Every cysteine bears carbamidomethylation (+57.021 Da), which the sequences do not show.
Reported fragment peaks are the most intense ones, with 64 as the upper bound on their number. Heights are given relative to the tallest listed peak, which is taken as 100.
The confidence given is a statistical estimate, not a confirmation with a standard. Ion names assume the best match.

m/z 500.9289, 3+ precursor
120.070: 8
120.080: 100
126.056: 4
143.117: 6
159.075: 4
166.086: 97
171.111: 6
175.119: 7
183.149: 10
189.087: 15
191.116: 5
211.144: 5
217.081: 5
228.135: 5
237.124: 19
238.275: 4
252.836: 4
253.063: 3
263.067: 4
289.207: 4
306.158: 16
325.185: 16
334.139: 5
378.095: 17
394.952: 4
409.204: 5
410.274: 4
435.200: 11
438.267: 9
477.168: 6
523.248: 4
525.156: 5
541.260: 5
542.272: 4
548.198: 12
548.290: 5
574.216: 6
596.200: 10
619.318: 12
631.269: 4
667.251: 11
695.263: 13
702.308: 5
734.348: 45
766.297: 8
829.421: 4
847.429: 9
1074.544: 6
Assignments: y1 175.119 | a2 189.087 | b2 217.081 | y2 306.158 | int. PIN 325.185 | b4-18 409.204 | y3 435.200 | int. PINI 438.267 | b5-18 523.248 | b5 541.260 | y4 548.290 | y5 619.318 | y6 734.348 | y7-18 829.421 | y7 847.429 | y9 1074.544
Candidates: {"SEPINIIDALEMR": "99%"}
Elemental formula: C64H109N17O22S | Precursor error: -0.3 ppm | Bonds covered: 10 of 12 | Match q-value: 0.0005 | Protein's organism: Homo sapiens | Observed mass: 1499.765 Da | Specificity: one end was not made by the enzyme

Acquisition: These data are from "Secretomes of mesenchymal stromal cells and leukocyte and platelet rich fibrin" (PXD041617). In terms of species, the sample is from Homo sapiens. Conditions of this sample: material: L-PRF conditioned medium; extract: conditioned medium, 3 kDa ultrafiltration. Protease for the digest: trypsin. Fragmentation by HCD; spectra measured on LTQ Orbitrap Elite.